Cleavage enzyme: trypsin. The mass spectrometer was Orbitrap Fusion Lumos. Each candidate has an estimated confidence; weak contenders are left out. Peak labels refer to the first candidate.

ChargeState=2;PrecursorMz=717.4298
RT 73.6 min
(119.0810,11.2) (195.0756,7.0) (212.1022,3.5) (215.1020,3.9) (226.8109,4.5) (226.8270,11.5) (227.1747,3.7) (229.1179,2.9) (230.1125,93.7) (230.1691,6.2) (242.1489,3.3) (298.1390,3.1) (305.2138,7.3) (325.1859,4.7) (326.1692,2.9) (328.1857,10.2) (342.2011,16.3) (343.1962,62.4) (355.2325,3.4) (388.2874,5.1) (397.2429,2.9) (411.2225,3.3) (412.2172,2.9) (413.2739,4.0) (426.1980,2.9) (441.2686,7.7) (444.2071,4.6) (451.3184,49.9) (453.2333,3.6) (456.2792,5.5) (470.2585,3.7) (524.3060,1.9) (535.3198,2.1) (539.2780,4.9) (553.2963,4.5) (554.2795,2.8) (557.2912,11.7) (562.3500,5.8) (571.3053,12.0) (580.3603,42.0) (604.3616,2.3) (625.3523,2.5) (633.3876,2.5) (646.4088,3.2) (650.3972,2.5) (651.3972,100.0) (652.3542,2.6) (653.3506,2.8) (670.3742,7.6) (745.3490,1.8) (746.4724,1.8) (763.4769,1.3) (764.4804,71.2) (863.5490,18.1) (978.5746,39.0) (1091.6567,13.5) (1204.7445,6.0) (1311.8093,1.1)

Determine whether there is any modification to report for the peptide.
Yes, the peptide bears a TMTpro tag on K10.

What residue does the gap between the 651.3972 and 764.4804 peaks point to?
The spacing of 113.0832 matches leucine or isoleucine (L/I), whose residue mass is 113.0841.

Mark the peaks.
451.32 = y1, 580.36 = y2, 651.40 = y3, 764.48 = y4, 863.55 = y5, 978.57 = y6, 1091.66 = y7, 1204.74 = y8, 230.11 = b2, 343.20 = b3, 456.28 = b4, 571.31 = b5, 670.37 = b6, 562.35 = y2-H2O, 633.39 = y3-H2O, 746.47 = y4-H2O, 212.10 = b2-H2O, 325.19 = b3-H2O, 326.17 = b3-NH3, 553.30 = b5-H2O, 554.28 = b5-NH3, 653.35 = b6-NH3, 215.10 = int(DV), 227.17 = int(LI), 229.12 = int(ID), 242.15 = int(QL), 328.19 = int(IDV), 342.20 = int(LID), 355.23 = int(QLI), 441.27 = int(LIDV), 470.26 = int(QLID), 305.21 = intact tag

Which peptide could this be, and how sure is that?
TQLIDVIAEK(+304.21) - 99%

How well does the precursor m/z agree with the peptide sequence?
The calculated m/z equals 717.4304; accordingly, the error equals -0.8 ppm.